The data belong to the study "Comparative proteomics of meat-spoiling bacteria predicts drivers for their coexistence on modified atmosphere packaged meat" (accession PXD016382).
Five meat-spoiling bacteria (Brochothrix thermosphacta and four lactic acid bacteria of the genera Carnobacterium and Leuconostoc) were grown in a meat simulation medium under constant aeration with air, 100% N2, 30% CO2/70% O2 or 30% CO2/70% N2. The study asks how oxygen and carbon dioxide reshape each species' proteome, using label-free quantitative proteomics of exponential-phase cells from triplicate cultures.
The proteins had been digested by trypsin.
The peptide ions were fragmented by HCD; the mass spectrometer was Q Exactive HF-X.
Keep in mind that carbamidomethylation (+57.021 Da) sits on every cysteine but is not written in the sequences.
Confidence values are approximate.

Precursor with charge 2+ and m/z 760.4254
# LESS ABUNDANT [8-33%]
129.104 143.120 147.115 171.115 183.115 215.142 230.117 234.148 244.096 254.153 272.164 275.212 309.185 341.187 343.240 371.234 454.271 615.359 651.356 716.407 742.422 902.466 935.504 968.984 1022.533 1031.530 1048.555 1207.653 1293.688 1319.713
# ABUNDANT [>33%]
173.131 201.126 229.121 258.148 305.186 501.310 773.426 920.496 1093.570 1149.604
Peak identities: {"147.115": "y1", "234.148": "y2", "305.186": "y3", "501.310": "y5", "615.359": "y6", "716.407": "y7", "773.426": "y8", "920.496": "y9", "1048.555": "y10", "1149.604": "y11", "1319.713": "y13", "201.126": "b2", "258.148": "b3", "371.234": "b4", "129.104": "y1-H2O", "1031.530": "y10-NH3", "651.356": "y13-H2O++", "183.115": "b2-H2O", "454.271": "b5-H2O", "173.131": "a2", "343.240": "a4", "143.120": "internal IG-CO", "171.115": "internal IG", "215.142": "internal LT", "230.117": "internal TQ", "254.153": "internal GLT-H2O", "272.164": "internal GLT"}
Ranked matches:
- SIGLTQFGTNPVASK | 0.90
Theoretical neutral mass: 1518.8042 Da
Mass error: +21.1 ppm
Intensity explained: 80%
Backbone bonds with an ion: 12 of 14
Protein's organism: Carnobacterium maltaromaticum
Observed mass: 1518.836 Da
Stretches of unproven order: S1-I2, P11-V12